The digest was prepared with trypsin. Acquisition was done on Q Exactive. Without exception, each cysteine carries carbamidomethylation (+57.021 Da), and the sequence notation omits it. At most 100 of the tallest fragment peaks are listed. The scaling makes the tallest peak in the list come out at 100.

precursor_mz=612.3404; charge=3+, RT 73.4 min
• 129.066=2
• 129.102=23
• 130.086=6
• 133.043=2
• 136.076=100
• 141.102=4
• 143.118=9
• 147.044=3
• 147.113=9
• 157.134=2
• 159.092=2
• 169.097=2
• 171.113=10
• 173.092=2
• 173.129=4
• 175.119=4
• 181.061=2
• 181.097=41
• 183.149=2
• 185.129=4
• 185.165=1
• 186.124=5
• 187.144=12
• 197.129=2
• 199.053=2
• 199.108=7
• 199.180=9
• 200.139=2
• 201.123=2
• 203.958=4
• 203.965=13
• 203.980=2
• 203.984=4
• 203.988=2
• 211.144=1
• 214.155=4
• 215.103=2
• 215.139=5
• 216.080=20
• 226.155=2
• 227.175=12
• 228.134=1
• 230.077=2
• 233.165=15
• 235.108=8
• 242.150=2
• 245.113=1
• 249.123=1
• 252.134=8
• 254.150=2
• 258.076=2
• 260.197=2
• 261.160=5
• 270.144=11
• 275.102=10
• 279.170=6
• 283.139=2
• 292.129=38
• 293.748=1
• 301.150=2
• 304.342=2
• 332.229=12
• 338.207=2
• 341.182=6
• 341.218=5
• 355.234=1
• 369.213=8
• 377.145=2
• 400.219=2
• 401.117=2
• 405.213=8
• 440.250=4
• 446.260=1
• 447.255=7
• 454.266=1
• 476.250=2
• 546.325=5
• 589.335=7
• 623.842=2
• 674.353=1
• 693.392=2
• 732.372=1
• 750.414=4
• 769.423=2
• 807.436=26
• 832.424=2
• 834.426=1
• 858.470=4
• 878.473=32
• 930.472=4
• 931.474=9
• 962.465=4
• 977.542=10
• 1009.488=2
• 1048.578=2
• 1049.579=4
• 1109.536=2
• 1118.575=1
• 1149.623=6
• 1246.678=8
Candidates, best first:
1) YQILAPTAVAGGFVDGKK - 99%
Modifications: none
Calculated monoisotopic mass: 1833.9989 Da
Mass error: +0.3 ppm
Precursor neutral mass: 1833.999 Da
Stretches of unproven order: Y1-Q2, L4-A5, G16-K17
Interpreted peaks:
y1+ 147.113
y3+ 332.229
y4+ 447.255
y5+ 546.325
y6+ 693.392
y7+ 750.414
y8+ 807.436
y9+ 878.473
y10+ 977.542
y11+ 1048.578
y12+ 1149.623
y13+ 1246.678
y13++ 623.842
b2+ 292.129
b3+ 405.213
b5+ 589.335
b8+ 858.470
y1-H2O+ 129.102
y1-NH3+ 130.086
b2-NH3+ 275.102
b7-H2O+ 769.423
internal-AG 129.066
internal-AP-CO 141.102
internal-AV-CO 143.118
internal-LA-CO 157.134
internal-AP 169.097
internal-AV 171.113
internal-TA 173.092
internal-PT-H2O 181.097
internal-LA 185.129
internal-GK 186.124
internal-PT 199.108
internal-IL-CO 199.180
internal-QI-CO 214.155
internal-VD 215.103
internal-IL 227.175
internal-VAG 228.134
internal-QI 242.150
internal-APT-H2O 252.134
internal-APT 270.144
internal-DGK 301.150
internal-APTA 341.182
internal-QIL 355.234
internal-PTAV 369.213
internal-VDGK 400.219
internal-PTAVA 440.250
imm. Y 136.076